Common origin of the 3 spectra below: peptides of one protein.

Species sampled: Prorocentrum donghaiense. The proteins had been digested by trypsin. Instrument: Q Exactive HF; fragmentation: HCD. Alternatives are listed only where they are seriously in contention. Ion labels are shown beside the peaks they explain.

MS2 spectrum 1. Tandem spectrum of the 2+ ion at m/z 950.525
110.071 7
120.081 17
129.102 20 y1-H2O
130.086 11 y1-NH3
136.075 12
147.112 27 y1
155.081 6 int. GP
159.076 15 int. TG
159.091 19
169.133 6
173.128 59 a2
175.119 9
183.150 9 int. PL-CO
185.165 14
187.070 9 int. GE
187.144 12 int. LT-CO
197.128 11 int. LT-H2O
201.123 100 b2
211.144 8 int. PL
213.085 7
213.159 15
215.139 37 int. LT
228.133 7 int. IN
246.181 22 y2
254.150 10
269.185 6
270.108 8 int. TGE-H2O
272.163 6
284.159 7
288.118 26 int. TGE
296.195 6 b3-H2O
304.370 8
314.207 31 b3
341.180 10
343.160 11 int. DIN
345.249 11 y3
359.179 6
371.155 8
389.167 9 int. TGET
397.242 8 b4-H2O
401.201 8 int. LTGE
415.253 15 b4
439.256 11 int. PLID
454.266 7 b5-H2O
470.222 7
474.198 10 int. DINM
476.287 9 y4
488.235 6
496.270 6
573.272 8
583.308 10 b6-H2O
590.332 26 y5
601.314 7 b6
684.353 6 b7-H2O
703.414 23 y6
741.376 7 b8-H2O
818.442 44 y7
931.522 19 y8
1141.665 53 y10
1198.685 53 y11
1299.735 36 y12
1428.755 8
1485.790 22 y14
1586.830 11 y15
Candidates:
* SLLTGETGPLIDINMVVK (high)

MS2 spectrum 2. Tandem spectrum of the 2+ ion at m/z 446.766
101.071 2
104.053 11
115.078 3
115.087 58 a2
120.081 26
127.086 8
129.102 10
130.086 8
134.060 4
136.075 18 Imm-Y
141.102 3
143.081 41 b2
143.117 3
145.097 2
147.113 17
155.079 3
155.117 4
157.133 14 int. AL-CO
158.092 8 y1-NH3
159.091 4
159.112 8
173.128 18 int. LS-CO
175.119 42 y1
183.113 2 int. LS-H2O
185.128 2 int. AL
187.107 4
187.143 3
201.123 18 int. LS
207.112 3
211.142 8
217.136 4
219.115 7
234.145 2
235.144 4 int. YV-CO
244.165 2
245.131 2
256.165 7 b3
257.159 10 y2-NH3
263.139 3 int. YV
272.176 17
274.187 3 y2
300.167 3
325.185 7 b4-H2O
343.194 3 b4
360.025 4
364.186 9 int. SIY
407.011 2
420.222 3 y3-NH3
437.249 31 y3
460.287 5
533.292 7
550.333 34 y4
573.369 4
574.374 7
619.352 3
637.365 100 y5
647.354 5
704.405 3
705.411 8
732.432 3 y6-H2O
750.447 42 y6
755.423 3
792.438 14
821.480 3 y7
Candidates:
* AALSIYVR (high)

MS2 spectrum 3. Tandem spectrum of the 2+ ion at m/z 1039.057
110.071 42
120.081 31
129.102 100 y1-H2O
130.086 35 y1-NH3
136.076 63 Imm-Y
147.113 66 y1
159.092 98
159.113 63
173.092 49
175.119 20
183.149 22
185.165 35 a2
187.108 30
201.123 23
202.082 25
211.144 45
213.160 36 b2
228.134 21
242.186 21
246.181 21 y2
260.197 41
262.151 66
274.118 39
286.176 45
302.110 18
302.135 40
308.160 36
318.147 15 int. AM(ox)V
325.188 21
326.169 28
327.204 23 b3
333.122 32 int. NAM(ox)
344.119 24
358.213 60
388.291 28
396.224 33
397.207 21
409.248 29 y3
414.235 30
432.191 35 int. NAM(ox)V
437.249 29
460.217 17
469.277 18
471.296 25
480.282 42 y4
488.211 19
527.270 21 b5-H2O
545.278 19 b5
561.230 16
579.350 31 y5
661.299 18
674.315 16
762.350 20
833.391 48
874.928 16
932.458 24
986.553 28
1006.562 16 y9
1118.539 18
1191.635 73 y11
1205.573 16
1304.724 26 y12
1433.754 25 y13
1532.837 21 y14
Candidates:
* VINAM(ox)VEIGQADQIVAYVK (high)

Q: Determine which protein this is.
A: Clathrin heavy chain (PCOR1329_LOCUS22680, A0ABN9RQ16, Prorocentrum cordatum).

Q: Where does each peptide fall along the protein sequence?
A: AALSIYVR (492-499), VINAMVEIGQADQIVAYVK (506-524), SLLTGETGPLIDINMVVK (553-570).

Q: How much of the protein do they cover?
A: Together they cover 45 out of 985 residues (5%).